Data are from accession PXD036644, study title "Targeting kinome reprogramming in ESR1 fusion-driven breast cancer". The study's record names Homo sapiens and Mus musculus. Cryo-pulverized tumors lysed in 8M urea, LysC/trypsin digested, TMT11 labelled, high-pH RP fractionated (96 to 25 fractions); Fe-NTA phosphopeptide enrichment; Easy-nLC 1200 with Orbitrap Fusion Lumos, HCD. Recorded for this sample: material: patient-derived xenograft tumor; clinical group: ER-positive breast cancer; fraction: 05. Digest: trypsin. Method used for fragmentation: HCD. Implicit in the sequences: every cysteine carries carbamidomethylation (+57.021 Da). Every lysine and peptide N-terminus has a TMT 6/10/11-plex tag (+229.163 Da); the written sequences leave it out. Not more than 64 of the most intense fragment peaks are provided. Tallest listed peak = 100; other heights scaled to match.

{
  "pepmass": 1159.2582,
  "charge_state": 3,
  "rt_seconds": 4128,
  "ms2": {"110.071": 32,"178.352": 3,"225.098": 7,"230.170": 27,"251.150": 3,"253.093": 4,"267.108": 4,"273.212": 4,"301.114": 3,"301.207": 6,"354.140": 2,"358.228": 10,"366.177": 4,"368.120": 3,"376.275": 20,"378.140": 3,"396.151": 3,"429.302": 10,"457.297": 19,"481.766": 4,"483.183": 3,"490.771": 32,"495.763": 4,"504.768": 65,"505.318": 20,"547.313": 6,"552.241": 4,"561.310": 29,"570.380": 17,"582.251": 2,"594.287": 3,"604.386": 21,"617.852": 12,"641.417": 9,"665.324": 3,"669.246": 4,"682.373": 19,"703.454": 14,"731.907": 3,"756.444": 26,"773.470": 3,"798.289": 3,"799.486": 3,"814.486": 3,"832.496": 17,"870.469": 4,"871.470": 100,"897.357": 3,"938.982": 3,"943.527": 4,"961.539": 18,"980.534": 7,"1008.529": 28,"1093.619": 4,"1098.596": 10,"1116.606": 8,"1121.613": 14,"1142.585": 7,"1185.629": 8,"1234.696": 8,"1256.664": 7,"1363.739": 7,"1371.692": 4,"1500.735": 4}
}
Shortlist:
1. AGVLADDHLIEVNGENVEDASHEEVVEK | 99%
Molecular formula: C143[13C]8H241N37[15N]2O54
Monoisotopic mass: 3474.7520 Da
Share of listed intensity explained: 88%
Observed mass: 3474.753 Da
Interpreted peaks: [(110.07, "imm H"), (225.10, "internal SH"), (230.17, "whole tag"), (251.15, "internal HL"), (253.09, "internal DH"), (267.11, "internal HE"), (273.21, "a(1)"), (301.11, "internal NGE"), (301.21, "b(1)"), (354.14, "internal SHE"), (358.23, "b(2)"), (366.18, "internal DHL"), (368.12, "internal DDH"), (376.28, "y(1)"), (378.14, "internal HEE-18"), (396.15, "internal HEE"), (429.30, "a(3)"), (457.30, "b(3)"), (483.18, "internal SHEE"), (495.76, "b(8)-18^2+"), (504.77, "b(8)^2+"), (505.32, "y(2)"), (561.31, "b(9)^2+"), (570.38, "b(4)"), (604.39, "y(3)"), (617.85, "b(10)^2+"), (641.42, "b(5)"), (682.37, "b(11)^2+"), (703.45, "y(4)"), (731.91, "b(12)^2+"), (756.44, "b(6)"), (814.49, "y(5)-18"), (832.50, "y(5)"), (871.47, "b(7)"), (938.98, "b(16)^2+"), (943.53, "y(6)-18"), (961.54, "y(6)"), (980.53, "a(8)"), (1008.53, "b(8)"), (1093.62, "a(9)"), (1098.60, "y(7)"), (1121.61, "b(9)"), (1185.63, "y(8)"), (1234.70, "b(10)"), (1256.66, "y(9)"), (1363.74, "b(11)"), (1371.69, "y(10)"), (1500.74, "y(11)")]